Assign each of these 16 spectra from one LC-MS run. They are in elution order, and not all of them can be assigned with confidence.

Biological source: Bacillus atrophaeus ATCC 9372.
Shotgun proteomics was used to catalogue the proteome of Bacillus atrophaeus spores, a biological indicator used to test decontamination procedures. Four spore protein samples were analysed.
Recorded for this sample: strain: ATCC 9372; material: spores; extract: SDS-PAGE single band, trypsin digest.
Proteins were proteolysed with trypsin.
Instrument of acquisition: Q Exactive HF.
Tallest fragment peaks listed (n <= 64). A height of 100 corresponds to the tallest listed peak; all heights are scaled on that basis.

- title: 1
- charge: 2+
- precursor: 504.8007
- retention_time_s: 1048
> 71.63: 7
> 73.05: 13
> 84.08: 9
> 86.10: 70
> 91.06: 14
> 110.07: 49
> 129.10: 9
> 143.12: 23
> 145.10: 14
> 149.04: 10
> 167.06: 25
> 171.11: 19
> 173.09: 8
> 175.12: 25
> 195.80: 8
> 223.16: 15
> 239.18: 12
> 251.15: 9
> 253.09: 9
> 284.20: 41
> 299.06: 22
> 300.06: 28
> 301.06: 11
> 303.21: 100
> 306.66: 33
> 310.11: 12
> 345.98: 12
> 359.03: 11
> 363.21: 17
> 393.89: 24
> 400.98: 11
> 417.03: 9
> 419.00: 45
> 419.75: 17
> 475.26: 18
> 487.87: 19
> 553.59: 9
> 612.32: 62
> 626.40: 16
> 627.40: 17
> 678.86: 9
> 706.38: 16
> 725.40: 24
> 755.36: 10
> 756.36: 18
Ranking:
#1 GIIIHGDKR | 0.99
Identified fragments:
y(2): 303.21
Imm-L/I: 86.10
y(5): 612.32
Imm-H: 110.07
b(3): 284.20
y(5)^2+: 306.66
y(1): 175.12
y(6): 725.40
a(2): 143.12
b(2): 171.11
y(4): 475.26
y(6)^2+: 363.21
y(7)^2+: 419.75
b(7): 706.38
internal IH-28: 223.16
internal HGD: 310.11
Imm-K-17: 84.08
internal IH: 251.15

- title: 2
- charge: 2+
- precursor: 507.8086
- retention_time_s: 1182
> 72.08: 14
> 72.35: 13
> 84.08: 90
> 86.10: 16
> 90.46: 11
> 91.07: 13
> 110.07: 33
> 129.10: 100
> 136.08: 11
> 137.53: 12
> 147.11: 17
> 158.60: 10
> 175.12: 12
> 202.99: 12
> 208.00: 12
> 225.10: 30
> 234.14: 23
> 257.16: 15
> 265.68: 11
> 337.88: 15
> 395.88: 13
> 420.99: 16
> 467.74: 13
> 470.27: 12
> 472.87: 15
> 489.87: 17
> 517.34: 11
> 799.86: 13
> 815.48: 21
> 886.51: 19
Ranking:
#1 KAVFVHVSK | 0.99
Identified fragments:
y(1)-18: 129.10
Imm-K-17: 84.08
Imm-H: 110.07
y(2): 234.14
y(7): 815.48
y(8): 886.51
y(1): 147.11
Imm-V: 72.08
y(4): 470.27

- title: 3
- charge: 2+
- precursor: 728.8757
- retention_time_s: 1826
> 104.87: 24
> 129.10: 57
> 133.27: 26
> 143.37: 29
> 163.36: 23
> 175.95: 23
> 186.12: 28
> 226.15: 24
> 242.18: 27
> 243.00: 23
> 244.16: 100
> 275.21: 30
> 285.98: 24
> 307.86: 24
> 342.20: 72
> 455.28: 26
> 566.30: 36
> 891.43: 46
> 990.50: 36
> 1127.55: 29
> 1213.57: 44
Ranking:
#1 SGGKHVFLEEEPK | 0.90
Identified fragments:
y(2): 244.16
y(1)-18: 129.10
y(7): 891.43
b(11): 1213.57
y(8): 990.50
b(6): 566.30
y(9): 1127.55
y(2)-18: 226.15

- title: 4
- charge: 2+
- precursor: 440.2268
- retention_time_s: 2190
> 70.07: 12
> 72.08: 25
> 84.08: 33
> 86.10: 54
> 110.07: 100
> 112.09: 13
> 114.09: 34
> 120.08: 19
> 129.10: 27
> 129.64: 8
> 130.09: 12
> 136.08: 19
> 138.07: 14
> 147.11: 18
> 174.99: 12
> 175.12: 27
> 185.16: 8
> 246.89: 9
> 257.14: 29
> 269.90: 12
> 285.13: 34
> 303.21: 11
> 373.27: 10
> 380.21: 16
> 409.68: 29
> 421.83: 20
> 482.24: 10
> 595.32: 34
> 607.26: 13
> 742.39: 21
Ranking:
#1 HFLSGYR | 0.99
Identified fragments:
Imm-H: 110.07
Imm-L/I: 86.10
y(5): 595.32
b(2): 285.13
a(2): 257.14
y(1): 175.12
y(6): 742.39
Imm-F: 120.08
Imm-Y: 136.08
b(3)-18: 380.21
Imm-R-17: 112.09
y(4): 482.24

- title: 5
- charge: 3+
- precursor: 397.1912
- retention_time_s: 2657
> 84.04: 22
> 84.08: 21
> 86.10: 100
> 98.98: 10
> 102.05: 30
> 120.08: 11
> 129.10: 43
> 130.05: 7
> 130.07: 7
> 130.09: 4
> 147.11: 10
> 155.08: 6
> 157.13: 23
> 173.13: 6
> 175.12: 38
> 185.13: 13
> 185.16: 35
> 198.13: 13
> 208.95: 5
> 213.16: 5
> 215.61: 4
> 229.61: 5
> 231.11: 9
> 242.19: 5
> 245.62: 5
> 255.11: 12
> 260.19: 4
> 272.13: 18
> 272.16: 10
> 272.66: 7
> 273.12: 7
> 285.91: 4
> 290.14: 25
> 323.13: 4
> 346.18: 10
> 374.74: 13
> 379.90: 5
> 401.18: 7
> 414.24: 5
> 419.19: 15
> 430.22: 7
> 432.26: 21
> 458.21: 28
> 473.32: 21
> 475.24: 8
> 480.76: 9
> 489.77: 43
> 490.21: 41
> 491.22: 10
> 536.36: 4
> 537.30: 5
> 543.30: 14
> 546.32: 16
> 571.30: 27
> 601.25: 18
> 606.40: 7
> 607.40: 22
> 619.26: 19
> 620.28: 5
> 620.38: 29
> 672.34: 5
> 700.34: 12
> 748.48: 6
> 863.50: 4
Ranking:
#1 DRWIEAEDR | 0.99
Identified fragments:
Imm-L/I: 86.10
y(1): 175.12
Imm-E: 102.05
b(3): 458.21
b(4): 571.30
y(2): 290.14
Imm-E-18: 84.04
y(5): 619.26
y(5)-18: 601.25
y(3): 419.19
b(5): 700.34
b(2)-17: 255.11
a(3): 430.22
y(2)-17: 273.12
y(3)-18: 401.18
b(3)^2+: 229.61
a(5): 672.34
y(4)^2+: 245.62

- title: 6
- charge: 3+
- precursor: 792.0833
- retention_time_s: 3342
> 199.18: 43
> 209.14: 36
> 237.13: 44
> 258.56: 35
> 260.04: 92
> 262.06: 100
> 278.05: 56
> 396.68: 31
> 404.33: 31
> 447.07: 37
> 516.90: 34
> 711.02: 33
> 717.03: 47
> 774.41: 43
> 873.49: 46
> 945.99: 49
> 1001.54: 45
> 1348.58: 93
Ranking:
#1 IIQEHQDKLMHQVGC(+57.02)PVTIK | 0.60
Identified fragments:
y(16)^2+: 945.99
y(8): 873.49
y(9): 1001.54
y(7): 774.41
a(2): 199.18

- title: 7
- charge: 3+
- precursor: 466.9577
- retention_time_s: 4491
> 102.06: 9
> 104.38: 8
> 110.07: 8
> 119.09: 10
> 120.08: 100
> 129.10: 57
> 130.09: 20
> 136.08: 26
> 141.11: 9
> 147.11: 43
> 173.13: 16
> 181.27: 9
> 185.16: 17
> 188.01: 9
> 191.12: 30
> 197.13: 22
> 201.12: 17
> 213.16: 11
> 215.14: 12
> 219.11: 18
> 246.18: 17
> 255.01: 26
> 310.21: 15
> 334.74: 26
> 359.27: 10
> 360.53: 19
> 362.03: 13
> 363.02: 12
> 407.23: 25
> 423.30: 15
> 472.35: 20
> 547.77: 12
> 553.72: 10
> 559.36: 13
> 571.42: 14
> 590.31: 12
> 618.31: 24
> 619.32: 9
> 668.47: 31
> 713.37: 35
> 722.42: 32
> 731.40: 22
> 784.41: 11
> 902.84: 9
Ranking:
#1 LSSKSDIPVLIVK | 0.99
Identified fragments:
y(1)-18: 129.10
y(1): 147.11
y(6): 668.47
y(6)^2+: 334.74
b(6): 618.31
b(7): 731.40
y(4): 472.35
y(1)-17: 130.09
y(2): 246.18
b(2): 201.12
a(2): 173.13
internal IPV: 310.21
internal IPVL: 423.30
y(5): 571.42
a(6): 590.31
y(3): 359.27

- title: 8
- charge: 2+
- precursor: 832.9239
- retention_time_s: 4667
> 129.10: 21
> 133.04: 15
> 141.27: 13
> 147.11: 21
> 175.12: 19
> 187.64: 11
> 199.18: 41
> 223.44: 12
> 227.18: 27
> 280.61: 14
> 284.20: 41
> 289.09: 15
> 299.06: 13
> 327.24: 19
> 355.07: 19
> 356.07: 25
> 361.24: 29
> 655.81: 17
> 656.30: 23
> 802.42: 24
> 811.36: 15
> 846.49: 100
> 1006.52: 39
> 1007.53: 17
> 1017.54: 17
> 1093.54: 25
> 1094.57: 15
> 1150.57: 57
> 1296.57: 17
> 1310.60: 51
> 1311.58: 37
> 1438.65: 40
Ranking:
#1 LLGAC(+57.02)GSC(+57.02)PSSTITLK | 0.99
Identified fragments:
y(8): 846.49
y(11): 1150.57
y(12): 1310.60
a(2): 199.18
b(3): 284.20
y(14): 1438.65
y(9): 1006.52
y(3): 361.24
b(2): 227.18
y(10): 1093.54
y(12)^2+ iso1: 656.30
y(1): 147.11
y(1)-18: 129.10
y(12)^2+: 655.81
internal GAC(+57.02): 289.09
Imm-C(cam): 133.04

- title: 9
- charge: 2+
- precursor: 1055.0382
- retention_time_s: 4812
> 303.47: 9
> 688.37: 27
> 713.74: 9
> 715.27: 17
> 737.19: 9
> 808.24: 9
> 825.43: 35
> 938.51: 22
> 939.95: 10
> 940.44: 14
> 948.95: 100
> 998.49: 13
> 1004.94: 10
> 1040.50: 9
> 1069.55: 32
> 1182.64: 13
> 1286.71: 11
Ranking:
#1 IVPETEEEIMLHNTAVQR | 0.90
Identified fragments:
y(16)^2+: 948.95
y(7): 825.43
y(9): 1069.55
y(6): 688.37
y(8): 938.51
internal PETEEE: 715.27
y(16)-17^2+: 940.44
y(10): 1182.64
y(17)^2+: 998.49
y(16)-18^2+: 939.95
b(9): 1040.50

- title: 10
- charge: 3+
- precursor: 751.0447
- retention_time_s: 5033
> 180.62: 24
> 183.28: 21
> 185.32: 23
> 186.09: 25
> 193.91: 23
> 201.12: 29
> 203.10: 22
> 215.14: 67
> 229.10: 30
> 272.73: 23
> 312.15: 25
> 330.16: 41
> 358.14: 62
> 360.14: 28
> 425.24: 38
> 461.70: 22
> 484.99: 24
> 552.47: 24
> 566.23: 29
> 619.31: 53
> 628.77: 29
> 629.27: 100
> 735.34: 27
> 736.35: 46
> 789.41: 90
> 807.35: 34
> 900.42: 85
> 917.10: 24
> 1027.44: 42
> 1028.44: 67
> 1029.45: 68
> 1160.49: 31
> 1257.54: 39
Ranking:
#1 EVTILYGSQTGNAQGLAENTGK | 0.60
Identified fragments:
y(8): 789.41
y(6): 619.31
b(3): 330.16
b(4)-18: 425.24
a(2): 201.12
b(3)-18: 312.15

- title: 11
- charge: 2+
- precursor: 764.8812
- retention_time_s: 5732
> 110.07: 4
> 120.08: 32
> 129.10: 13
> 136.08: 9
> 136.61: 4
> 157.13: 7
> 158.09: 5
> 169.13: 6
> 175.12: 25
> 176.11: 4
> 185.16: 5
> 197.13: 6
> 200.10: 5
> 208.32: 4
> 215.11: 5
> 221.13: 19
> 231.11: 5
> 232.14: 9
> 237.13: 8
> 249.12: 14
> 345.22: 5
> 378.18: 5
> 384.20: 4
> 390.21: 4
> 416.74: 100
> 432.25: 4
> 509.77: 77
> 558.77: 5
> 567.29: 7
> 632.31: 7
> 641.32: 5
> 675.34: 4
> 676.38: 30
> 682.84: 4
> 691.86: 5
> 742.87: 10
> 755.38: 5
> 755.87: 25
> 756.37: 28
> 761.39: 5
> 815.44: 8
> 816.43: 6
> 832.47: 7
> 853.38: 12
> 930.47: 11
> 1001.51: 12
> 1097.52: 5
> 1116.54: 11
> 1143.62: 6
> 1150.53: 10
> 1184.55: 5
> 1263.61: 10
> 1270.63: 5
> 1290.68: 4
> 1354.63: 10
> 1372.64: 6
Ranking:
#1 FTFDADRPFSIGR | 0.99
Identified fragments:
y(7)^2+: 416.74
y(9)^2+: 509.77
Imm-F: 120.08
y(6): 676.38
precursor-17^2+: 756.37
y(1): 175.12
precursor-18^2+: 755.87
a(2): 221.13
b(2): 249.12
y(9)-17: 1001.51
b(7): 853.38
y(10)-17: 1116.54
y(8)-17: 930.47
b(12): 1354.63
y(11)-17: 1263.61
y(2): 232.14
y(7)-17: 815.44
y(7): 832.47
y(10)^2+: 567.29
y(11)-17^2+: 632.31
b(2)-18: 231.11
y(3): 345.22
y(10)-17^2+: 558.77
y(1)-17: 158.09
b(10): 1184.55
b(3)-18: 378.18
b(9): 1097.52
y(2)-17: 215.11
y(4): 432.25
y(12)-17^2+: 682.84

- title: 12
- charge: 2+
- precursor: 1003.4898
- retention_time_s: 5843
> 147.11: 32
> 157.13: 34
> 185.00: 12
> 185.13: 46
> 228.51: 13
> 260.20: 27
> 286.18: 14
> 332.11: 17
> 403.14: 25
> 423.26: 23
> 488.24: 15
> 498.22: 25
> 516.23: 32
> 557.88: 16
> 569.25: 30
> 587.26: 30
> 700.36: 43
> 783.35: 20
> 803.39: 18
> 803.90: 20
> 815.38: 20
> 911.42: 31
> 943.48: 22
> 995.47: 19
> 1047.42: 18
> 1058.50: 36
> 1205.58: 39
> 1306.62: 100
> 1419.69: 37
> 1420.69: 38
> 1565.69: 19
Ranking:
#1 ALTDDALTFDKDNYYIK | 0.99
Identified fragments:
b(12): 1306.62
b(2): 185.13
b(7): 700.36
y(9): 1205.58
b(13): 1420.69
y(11): 1419.69
y(8): 1058.50
a(2): 157.13
b(5): 516.23
y(1): 147.11
y(15)^2+: 911.42
b(6): 587.26
b(6)-18: 569.25
y(2): 260.20
b(5)-18: 498.22
internal TDDA: 403.14
y(3): 423.26
y(7): 943.48
b(14)-18^2+: 783.35
y(6): 815.38
b(14)-18: 1565.69
y(13)^2+: 803.39
internal TDD: 332.11
a(5): 488.24
b(3): 286.18

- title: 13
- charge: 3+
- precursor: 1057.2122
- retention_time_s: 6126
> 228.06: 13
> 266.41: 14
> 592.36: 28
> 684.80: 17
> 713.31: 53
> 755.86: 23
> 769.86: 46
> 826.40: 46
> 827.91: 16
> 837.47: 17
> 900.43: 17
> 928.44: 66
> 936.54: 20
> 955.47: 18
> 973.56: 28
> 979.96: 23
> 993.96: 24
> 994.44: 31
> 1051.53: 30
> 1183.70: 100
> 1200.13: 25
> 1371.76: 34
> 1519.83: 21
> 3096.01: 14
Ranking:
#1 ELDEAVDSRSEHGLLFGMPIGVKDNIVTK | 0.90
Identified fragments:
y(11): 1183.70
b(17)^2+: 928.44
b(13)^2+: 713.31
b(15)^2+: 826.40
b(14)^2+: 769.86
y(13): 1371.76
precursor-17^3+: 1051.53
y(11)^2+: 592.36
y(9): 973.56
b(18)^2+: 993.96
b(12)^2+: 684.80

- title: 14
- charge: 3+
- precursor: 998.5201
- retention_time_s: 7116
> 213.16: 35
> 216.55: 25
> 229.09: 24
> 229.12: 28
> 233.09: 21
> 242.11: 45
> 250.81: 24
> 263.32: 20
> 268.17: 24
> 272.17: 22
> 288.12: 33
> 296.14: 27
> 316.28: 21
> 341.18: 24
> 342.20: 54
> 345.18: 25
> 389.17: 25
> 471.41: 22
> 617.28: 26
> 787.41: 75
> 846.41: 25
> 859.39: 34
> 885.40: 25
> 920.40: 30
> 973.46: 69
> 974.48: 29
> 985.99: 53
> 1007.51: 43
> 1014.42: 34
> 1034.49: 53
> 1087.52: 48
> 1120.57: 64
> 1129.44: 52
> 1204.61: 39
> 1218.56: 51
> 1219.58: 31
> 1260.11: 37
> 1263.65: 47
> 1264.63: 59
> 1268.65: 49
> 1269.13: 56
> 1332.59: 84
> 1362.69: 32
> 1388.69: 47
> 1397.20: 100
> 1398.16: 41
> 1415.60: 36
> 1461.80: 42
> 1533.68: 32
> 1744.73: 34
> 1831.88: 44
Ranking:
#1 TVSGIELLIHVGLETVNMNGEGFEAHVK | 0.90
Identified fragments:
y(26)^2+: 1397.20
y(12): 1332.59
y(7): 787.41
y(9): 973.46
y(19)^2+: 1034.49
y(11): 1218.56
y(23)^2+: 1268.65
y(10): 1087.52
y(26)-17^2+: 1388.69
y(17): 1831.88
y(23)-17^2+: 1260.11
b(4): 345.18

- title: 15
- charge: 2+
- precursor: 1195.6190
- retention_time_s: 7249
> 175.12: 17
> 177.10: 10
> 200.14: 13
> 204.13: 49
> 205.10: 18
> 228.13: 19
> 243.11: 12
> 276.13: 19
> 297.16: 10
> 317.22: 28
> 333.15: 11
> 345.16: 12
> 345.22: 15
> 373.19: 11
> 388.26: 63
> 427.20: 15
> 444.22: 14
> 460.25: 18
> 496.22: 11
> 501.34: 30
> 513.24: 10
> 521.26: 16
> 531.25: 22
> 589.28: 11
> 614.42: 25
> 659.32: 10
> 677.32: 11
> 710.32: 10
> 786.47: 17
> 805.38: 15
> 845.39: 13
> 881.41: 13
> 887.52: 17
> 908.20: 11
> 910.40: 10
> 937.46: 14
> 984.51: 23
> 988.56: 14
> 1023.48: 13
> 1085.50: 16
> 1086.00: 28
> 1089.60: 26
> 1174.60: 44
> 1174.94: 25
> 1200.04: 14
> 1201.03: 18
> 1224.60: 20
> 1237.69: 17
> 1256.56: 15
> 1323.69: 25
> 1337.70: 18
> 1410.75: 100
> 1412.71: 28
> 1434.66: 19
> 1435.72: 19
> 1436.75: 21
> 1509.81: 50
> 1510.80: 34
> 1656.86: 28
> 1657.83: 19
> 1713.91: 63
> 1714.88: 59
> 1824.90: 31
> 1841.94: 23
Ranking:
#1 GFASSVQGFVSSFTTTGDIIAIGK | 0.99
Identified fragments:
y(14): 1410.75
y(4): 388.26
y(17): 1713.91
y(15): 1509.81
y(2): 204.13
y(5): 501.34
y(3): 317.22
y(16): 1656.86
y(11): 1089.60
y(6): 614.42
y(13): 1323.69
y(18): 1841.94
b(6)-18: 531.25
b(3): 276.13
internal VQ: 228.13
b(2): 205.10
y(9): 887.52
y(8): 786.47
y(10): 988.56
b(9): 881.41
internal VQ-28: 200.14
b(4)-18: 345.16
b(7): 677.32
internal QGF: 333.15
b(7)-18: 659.32
a(2): 177.10

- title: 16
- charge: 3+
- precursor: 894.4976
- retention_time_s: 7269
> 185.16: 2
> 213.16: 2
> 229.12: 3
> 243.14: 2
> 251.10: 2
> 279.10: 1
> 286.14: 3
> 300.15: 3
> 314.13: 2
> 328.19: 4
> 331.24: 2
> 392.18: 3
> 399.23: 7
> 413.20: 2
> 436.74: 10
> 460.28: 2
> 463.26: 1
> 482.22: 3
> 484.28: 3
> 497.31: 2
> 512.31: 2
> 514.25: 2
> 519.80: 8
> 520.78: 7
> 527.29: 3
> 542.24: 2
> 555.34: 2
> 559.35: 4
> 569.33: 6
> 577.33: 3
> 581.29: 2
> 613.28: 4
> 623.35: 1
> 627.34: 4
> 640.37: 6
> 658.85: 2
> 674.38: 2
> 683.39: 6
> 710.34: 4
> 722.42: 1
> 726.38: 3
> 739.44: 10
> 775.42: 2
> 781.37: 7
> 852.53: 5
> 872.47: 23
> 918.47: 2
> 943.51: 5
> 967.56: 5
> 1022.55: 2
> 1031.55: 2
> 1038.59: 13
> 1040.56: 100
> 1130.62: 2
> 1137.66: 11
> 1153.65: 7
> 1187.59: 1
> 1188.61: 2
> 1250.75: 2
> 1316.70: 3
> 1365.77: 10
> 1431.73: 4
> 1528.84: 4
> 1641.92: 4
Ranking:
#1 NKGVQLVLDAVLDYLPAPTDVEAIK | 0.99
Identified fragments:
y(10): 1040.56
y(8): 872.47
b(10): 1038.59
b(11): 1137.66
b(13): 1365.77
y(8)^2+: 436.74
b(7): 739.44
b(10)^2+: 519.80
internal VLDA: 399.23
y(10)^2+: 520.78
y(11): 1153.65
b(11)^2+: 569.33
b(6): 640.37
b(13)^2+: 683.39
b(9): 967.56
b(8): 852.53
y(9): 943.51
internal VLD: 328.19
internal PTDVEA: 613.28
y(5): 559.35
b(15): 1641.92
b(14): 1528.84
y(13): 1431.73
y(12): 1316.70
b(9)^2+: 484.28
internal LDA: 300.15
b(5): 527.29
internal LD: 229.12
internal LDY: 392.18
internal DAV: 286.14
y(11)^2+: 577.33
y(4): 460.28
b(12): 1250.75
internal PTDVE: 542.24
internal LV: 213.16
internal PAPTDV: 581.29
y(6): 674.38
y(10)-18: 1022.55
internal PTD: 314.13
internal DY-28: 251.10
internal LV-28: 185.16
internal PTDV: 413.20
y(3): 331.24
y(7): 775.42
b(2): 243.14
internal DY: 279.10
b(6)-17: 623.35
y(9)-18^2+: 463.26
b(7)-17: 722.42